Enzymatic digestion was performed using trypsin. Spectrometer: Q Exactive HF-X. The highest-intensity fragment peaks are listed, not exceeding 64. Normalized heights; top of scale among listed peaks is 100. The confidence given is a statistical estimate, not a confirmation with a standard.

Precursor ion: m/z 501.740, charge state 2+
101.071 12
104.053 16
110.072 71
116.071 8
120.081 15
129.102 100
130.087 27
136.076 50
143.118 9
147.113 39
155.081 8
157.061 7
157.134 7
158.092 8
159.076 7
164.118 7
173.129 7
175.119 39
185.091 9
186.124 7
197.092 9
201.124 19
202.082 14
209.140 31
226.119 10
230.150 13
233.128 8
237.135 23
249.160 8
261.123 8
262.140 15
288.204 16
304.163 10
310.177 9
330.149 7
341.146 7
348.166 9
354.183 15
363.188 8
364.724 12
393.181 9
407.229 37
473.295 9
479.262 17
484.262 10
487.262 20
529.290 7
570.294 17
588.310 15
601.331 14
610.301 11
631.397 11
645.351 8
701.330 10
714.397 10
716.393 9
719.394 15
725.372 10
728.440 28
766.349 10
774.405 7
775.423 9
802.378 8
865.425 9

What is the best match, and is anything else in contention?
HVELMMDK
Match confidence: 99%
Other contenders: nothing close

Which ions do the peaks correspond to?
m/z 104.053: Imm-M
m/z 110.072: Imm-H
m/z 129.102: y1-H2O
m/z 130.087: y1-NH3
m/z 147.113: y1
m/z 209.140: a2
m/z 237.135: b2
m/z 262.140: y2
m/z 348.166: b3-H2O
m/z 393.181: y3
m/z 479.262: b4
m/z 610.301: b5
m/z 766.349: y6

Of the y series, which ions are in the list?
y1, y2, y3 and y6.

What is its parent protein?
RRM domain-containing protein (DPMN_075310, A0A9D3YGT5, Dreissena polymorpha), residues 49 to 56.

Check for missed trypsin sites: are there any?
It has none.

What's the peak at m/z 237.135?
The ion at m/z 237.135 is b2, corresponding to the first 2 residues (HV), charge 1+.